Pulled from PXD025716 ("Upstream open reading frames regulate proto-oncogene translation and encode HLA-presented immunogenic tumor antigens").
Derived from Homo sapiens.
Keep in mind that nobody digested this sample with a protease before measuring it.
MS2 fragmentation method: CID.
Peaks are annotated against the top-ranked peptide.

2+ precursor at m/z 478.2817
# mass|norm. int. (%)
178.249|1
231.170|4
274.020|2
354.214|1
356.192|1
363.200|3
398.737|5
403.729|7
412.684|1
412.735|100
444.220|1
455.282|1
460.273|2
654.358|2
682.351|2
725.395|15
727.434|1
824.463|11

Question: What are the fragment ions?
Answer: y2 231.170; b4 444.220; b6 654.358; b7 725.395; b7²⁺ 363.200; b8 824.463; b8²⁺ 412.735; b8-H2O²⁺ 403.729

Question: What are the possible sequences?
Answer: TRDAPLAVL
Confidence in the match: firm

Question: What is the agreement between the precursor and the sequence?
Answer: The calculated m/z comes out at 478.2822, for an error of -1.0 ppm.

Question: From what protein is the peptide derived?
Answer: TELO2-interacting protein 1 homolog (TTI1, O43156), residues 919 to 927.

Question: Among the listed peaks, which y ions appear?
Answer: y2.

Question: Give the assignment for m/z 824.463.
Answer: At m/z 824.463 the ion is b8, which denotes the first 8 residues (TRDAPLAV), charge 1+.